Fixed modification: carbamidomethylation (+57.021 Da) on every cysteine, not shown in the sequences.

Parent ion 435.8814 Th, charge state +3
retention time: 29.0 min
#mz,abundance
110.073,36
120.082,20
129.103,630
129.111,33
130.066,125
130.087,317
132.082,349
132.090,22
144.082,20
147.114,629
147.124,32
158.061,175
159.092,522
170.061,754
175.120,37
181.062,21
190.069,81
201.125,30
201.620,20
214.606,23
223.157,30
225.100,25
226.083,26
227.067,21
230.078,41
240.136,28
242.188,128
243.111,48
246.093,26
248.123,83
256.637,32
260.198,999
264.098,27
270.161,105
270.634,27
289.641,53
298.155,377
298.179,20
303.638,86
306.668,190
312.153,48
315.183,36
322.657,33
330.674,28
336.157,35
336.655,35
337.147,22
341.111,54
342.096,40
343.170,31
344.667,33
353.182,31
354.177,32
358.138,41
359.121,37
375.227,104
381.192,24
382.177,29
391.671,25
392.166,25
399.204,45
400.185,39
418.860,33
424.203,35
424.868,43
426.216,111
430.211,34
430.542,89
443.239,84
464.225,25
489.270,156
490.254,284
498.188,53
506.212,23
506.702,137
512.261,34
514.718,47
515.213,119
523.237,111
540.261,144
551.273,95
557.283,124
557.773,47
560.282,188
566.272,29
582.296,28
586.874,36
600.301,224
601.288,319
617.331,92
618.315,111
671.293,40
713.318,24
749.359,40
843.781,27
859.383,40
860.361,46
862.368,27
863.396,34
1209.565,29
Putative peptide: WKQNMQN[Deamidated]DIK
How sure: 0.85
Runners-up: WKQNMQ[Deamidated]NDIK (confidence 0.15)
These differ only in where the modification sits.
Modified residues: deamidation on N7
Theoretical neutral mass: 1304.6183 Da
Matched intensity: 58%
Protein: Sorting nexin-7 (SNX7, Q9UNH6)
Taxon: Homo sapiens
Interpreted peaks, assuming the first:
* 129.103 = y1-H2O
* 130.087 = y1-NH3
* 147.114 = y1
* 159.092 = imm. W
* 242.188 = y2-H2O
* 243.111 = int QN
* 246.093 = int NM
* 260.198 = y2
* 270.634 = b4-NH3^2
* 298.155 = b2-NH3
* 315.183 = b2
* 336.157 = b5-NH3^2
* 344.667 = b5^2
* 359.121 = int QN[Deamidated]D
* 375.227 = y3
* 400.185 = b6-NH3^2
* 426.216 = b3-NH3
* 430.211 = precursor-NH3^3
* 443.239 = b3
* 490.254 = y4
* 514.718 = b8-H2O^2
* 515.213 = b8-NH3^2
* 540.261 = b4-NH3
* 551.273 = y9-H2O^2
* 557.283 = b4
* 560.282 = y9^2
* 600.301 = y5-H2O
* 601.288 = y5-NH3
* 618.315 = y5
* 671.293 = b5-NH3
* 749.359 = y6
* 863.396 = y7

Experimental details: The sample was taken from Homo sapiens. Peptides were produced with trypsin as the protease. Fragment ions were generated by HCD.